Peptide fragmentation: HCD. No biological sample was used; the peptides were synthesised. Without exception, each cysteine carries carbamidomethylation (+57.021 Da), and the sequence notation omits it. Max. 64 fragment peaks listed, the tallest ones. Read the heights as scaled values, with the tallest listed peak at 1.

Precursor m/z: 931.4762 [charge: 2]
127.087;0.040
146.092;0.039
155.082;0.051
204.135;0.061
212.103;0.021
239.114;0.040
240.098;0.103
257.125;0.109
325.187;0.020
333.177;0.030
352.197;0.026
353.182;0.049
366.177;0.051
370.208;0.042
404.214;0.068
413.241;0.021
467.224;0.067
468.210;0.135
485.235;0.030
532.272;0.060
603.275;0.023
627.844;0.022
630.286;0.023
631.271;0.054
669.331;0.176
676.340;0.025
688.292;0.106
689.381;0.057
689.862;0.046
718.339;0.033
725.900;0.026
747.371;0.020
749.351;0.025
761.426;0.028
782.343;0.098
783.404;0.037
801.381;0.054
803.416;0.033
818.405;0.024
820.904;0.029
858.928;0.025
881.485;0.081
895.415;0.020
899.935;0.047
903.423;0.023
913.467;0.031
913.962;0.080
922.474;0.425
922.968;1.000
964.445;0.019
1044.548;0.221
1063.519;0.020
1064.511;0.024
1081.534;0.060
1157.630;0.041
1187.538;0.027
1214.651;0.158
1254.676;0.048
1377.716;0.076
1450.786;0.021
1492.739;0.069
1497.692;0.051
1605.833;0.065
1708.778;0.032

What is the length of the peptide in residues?
It has 16 residues.

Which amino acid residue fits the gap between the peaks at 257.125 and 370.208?
A difference of 113.083 is observed; it matches leucine or isoleucine (L/I), residue mass 113.084.

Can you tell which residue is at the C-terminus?
It is lysine (K).

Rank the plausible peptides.
QQLDYGIYVIHQAEGK, probability 99%

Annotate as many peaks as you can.
y2 +GK 204.135; y3 +E 333.177; y4 +A 404.214; y5 +Q 532.272; y6 +H 669.331; y8 +VI 881.485; y9 +Y 1044.548; y10 +I 1157.630; y11 +G 1214.651; y12 +Y 1377.716; y13 +D 1492.739; y14 +L 1605.833; y14^2 803.416; b2 +QQ 257.125; b3 +L 370.208; b4 +D 485.235; b7 +YGI 818.405; y15-NH3^2 858.928; b2-H2O 239.114; b2-NH3 240.098; b3-H2O 352.197; b3-NH3 353.182; b4-H2O 467.224; b4-NH3 468.210; b5-H2O 630.286; b5-NH3 631.271; b6-NH3 688.292; b7-NH3 801.381; b8-NH3 964.445; b9-NH3 1063.519; b14-H2O^2 820.904; parent-H2O^2 922.474; parent-NH3^2 922.968

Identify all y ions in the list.
y2, y3, y4, y5, y6, y8, y9, y10, y11, y12, y13 and y14.

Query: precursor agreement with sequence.
The computed m/z is 931.4758; the error is therefore +0.4 ppm.

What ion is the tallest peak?
The ion parent-NH3^2 accounts for m/z 922.968: the whole peptide after loss of ammonia.